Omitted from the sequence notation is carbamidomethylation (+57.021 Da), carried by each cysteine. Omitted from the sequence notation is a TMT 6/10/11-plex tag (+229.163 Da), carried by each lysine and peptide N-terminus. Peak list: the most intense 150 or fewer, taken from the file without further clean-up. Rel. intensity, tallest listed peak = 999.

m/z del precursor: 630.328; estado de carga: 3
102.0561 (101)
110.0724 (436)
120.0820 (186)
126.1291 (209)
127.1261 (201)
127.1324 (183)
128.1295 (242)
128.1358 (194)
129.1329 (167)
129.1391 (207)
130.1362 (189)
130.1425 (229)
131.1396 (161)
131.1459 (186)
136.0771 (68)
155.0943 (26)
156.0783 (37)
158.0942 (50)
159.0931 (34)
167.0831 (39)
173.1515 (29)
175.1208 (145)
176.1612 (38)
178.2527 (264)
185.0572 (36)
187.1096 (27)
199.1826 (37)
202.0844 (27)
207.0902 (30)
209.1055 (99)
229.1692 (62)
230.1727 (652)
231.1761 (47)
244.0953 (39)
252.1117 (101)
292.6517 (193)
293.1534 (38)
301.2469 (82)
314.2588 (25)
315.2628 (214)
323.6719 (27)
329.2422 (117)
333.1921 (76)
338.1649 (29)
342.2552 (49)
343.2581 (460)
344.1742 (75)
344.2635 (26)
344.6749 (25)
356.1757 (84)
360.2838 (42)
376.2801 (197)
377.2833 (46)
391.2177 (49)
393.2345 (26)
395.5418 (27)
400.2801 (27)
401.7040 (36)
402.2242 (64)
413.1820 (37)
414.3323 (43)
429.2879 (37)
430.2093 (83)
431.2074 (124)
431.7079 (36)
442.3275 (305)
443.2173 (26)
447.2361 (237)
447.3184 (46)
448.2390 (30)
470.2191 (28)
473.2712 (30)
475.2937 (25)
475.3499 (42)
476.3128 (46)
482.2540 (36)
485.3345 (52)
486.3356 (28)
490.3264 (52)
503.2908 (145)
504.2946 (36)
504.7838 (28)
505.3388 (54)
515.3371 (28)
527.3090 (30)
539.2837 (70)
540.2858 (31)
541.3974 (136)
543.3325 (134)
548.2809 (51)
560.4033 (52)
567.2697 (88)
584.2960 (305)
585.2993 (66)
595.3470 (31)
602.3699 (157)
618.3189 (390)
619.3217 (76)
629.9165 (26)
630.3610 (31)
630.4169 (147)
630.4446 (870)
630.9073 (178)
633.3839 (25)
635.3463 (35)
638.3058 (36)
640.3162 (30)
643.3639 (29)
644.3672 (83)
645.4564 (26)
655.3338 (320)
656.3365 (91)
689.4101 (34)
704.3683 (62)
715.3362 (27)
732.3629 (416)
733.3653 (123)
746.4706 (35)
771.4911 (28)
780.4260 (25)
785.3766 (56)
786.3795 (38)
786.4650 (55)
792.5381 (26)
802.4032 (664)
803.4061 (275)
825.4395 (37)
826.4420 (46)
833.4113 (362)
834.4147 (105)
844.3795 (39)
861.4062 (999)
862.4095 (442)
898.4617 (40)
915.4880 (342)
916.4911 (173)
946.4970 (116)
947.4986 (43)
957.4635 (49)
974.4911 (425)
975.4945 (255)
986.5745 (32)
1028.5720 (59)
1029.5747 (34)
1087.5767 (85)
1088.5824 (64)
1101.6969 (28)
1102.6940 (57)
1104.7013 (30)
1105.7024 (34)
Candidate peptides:
#1 LCDNELIFAHNGTR (0.99)
Mods: only the fixed ones; Explained intensity: 70%; Cleavages seen: 12 of 13; From protein: Superfamily I DNA/RNA helicase (Dhaf_0634, B8FV53); Location: 65-78; Species: Desulfitobacterium hafniense; Observed mass: 1887.962 Da; Order taken from the database: G12-T13
Peak identities: {"175.12": "y1+", "333.19": "y3+", "447.24": "y4+", "584.30": "y5+", "292.65": "y5++", "655.33": "y6+", "802.40": "y7+", "401.70": "y7++", "915.49": "y8+", "1028.57": "y9+", "343.26": "b1+", "503.29": "b2+", "618.32": "b3+", "732.36": "b4+", "861.41": "b5+", "974.49": "b6+", "1087.58": "b7+", "158.09": "y1-NH3+", "430.21": "y4-NH3+", "567.27": "y5-NH3+", "638.31": "y6-NH3+", "785.38": "y7-NH3+", "898.46": "y8-NH3+", "715.34": "b4-NH3+", "844.38": "b5-NH3+", "957.46": "b6-NH3+", "315.26": "a1+", "475.29": "a2+", "704.37": "a4+", "833.41": "a5+", "946.50": "a6+", "209.11": "AH internal", "244.10": "NE internal", "252.11": "HN internal", "356.18": "FAH internal", "470.22": "FAHN internal", "102.06": "imm. E", "110.07": "imm. H", "120.08": "imm. F", "230.17": "tag ion", "126.13": "tag reporter", "127.13": "tag reporter", "127.13": "tag reporter", "128.13": "tag reporter", "128.14": "tag reporter", "129.13": "tag reporter", "129.14": "tag reporter", "130.14": "tag reporter", "130.14": "tag reporter", "131.14": "tag reporter", "131.15": "tag reporter", "231.18": "tag ion isotope", "293.15": "y5++ isotope", "344.26": "b1+ isotope", "448.24": "y4+ isotope", "504.29": "b2+ isotope", "585.30": "y5+ isotope", "619.32": "b3+ isotope", "656.34": "y6+ isotope", "733.37": "b4+ isotope", "786.38": "y7-NH3+ isotope", "803.41": "y7+ isotope", "834.41": "a5+ isotope", "862.41": "b5+ isotope", "916.49": "y8+ isotope", "947.50": "a6+ isotope", "975.49": "b6+ isotope", "1029.57": "y9+ isotope", "1088.58": "b7+ isotope"}

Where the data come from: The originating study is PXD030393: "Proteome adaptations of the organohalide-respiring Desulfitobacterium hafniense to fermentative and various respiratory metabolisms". The material is from Desulfitobacterium hafniense DCB-2. The protein sample was treated with trypsin for digestion. The measurements used Orbitrap Fusion Lumos as the mass spectrometer and HCD for fragmentation.